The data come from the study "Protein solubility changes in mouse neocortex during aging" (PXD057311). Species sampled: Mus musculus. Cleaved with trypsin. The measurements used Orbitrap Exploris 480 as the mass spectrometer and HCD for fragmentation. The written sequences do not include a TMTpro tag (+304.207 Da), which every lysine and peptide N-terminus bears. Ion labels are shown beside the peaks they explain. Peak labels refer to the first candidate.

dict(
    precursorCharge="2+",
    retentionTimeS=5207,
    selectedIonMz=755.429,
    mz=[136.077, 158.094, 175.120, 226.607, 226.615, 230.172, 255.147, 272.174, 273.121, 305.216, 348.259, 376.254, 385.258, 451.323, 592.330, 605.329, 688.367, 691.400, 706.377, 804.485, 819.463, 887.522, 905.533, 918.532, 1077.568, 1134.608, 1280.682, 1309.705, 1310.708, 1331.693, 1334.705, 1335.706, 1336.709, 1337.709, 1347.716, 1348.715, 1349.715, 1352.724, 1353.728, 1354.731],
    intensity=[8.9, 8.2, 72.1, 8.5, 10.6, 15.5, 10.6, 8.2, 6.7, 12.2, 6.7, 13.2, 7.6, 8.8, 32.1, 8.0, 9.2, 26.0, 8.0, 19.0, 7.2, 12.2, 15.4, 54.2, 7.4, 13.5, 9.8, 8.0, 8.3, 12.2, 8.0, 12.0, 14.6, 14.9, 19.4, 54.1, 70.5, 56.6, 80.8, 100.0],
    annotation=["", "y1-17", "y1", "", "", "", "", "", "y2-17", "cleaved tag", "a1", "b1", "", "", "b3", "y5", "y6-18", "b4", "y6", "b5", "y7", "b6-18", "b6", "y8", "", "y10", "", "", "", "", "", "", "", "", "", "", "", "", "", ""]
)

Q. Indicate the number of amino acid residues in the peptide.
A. Residue count: 11.

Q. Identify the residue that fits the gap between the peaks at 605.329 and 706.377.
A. That is a gap of 101.048, so it matches threonine (T) (residue mass 101.048).

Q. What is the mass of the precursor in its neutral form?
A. Multiplying (m/z − 1.00728) by 2 gives a neutral mass of 1508.843 Da.

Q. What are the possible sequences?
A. {"ATDVLTITTDR": "secure"}

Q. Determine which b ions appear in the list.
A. b1, b3, b4, b5 and b6.